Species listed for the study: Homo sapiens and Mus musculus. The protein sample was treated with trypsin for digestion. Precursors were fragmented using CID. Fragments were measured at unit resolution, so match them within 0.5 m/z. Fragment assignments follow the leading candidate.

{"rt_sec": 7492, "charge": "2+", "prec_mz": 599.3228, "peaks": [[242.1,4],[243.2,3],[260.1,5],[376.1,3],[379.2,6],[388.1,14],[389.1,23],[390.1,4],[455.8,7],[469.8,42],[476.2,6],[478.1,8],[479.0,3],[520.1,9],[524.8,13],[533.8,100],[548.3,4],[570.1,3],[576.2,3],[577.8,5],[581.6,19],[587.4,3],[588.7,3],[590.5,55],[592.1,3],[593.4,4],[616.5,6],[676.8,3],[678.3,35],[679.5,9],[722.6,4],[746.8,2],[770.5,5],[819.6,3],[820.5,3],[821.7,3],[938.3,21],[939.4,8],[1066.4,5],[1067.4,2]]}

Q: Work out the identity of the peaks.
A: y2 (260.1), y4 (520.1), b2 (476.2), b4 (678.3), b6 (938.3), b7 (1066.4), y2-H2O (242.1), prec-H2O++ (590.5), b4 13C (679.5), b6 13C (939.4), b7 13C (1067.4)

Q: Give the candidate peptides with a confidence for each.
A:
* (tmt)-FVDSPYQI [high]

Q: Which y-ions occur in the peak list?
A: y2 and y4.

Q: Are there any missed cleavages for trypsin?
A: None.

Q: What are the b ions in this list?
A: b2, b4, b6 and b7.

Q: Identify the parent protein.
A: Protein FAM234B (Fam234b, Q8BYI8, Mus musculus), residues 617 to 624.